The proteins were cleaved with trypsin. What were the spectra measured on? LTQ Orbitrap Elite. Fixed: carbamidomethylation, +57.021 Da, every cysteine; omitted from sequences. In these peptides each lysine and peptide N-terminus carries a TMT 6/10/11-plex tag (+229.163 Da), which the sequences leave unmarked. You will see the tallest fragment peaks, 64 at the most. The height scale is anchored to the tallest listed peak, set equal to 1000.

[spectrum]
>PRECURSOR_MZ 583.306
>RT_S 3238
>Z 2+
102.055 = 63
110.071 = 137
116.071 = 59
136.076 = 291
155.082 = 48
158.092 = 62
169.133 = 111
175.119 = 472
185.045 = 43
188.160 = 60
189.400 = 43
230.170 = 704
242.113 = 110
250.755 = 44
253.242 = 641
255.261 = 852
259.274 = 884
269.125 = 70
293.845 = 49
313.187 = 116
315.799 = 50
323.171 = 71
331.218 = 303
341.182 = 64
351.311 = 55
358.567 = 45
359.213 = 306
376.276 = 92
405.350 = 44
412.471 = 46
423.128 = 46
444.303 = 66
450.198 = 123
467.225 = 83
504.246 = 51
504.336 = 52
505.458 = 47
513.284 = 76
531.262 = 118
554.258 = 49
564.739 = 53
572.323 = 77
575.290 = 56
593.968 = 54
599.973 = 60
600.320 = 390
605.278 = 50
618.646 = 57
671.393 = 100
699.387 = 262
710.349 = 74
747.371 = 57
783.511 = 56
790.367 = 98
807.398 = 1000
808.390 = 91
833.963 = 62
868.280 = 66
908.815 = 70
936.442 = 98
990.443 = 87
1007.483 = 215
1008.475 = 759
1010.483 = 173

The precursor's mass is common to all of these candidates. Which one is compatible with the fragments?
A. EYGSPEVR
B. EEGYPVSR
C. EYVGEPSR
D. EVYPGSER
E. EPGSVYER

(E)
Matching b and y ions: 3 for A, 3 for B, 3 for C, 3 for D and 8 for E.

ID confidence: 0.98
Interpreted peaks: 102.055 Imm-E, 136.076 Imm-Y, 158.092 y1-NH3, 175.119 y1, 230.170 cleaved tag, 242.113 internal PGS, 331.218 a1, 341.182 internal PGSV, 359.213 b1, 450.198 y3-NH3, 467.225 y3, 504.246 internal PGSVY, 513.284 b3, 572.323 a4, 600.320 b4, 671.393 a5, 699.387 b5, 710.349 y6, 790.367 y7-NH3, 807.398 y7